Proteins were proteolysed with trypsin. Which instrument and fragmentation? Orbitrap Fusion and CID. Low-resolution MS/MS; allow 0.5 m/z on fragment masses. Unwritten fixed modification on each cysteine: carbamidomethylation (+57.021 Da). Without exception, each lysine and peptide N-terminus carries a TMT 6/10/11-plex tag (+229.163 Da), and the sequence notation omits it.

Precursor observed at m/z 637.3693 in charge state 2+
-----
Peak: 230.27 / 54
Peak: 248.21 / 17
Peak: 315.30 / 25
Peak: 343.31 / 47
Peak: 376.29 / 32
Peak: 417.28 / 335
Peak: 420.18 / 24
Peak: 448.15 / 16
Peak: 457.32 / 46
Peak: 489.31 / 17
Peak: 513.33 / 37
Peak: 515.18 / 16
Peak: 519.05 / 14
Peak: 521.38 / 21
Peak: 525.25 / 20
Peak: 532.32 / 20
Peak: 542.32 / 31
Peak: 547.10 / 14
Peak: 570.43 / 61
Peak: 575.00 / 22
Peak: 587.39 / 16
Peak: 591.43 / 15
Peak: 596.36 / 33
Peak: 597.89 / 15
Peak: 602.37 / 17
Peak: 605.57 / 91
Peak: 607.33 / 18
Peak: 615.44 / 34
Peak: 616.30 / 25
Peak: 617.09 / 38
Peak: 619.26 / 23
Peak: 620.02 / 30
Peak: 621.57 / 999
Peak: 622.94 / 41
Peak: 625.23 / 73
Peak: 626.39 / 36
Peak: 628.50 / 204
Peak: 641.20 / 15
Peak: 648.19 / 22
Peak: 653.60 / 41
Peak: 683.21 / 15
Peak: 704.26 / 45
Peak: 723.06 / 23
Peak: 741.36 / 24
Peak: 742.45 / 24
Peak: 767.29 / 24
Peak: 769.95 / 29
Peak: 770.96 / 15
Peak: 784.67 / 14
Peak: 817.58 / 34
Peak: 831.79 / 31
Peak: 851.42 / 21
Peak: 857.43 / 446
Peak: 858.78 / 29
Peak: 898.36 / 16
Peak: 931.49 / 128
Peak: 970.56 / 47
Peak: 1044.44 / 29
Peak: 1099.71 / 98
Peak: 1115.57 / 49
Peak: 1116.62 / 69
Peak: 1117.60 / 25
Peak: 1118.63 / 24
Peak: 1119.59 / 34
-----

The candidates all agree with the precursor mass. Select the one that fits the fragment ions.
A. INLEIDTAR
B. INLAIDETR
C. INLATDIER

C
Matched b and y ions by option: 8 for A, 8 for B and 13 for C.

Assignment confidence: 99%
Fragment annotation:
- b(6), 857.43
- y(3), 417.28
- precursor-H2O 2+, 628.50
- y(8), 931.49
- b(8), 1099.71
- b(3), 570.43
- b(1), 343.31
- b(7), 970.56
- b(2), 457.32
- y(7), 817.58
- a(3), 542.32
- a(1), 315.30
- b(5), 742.45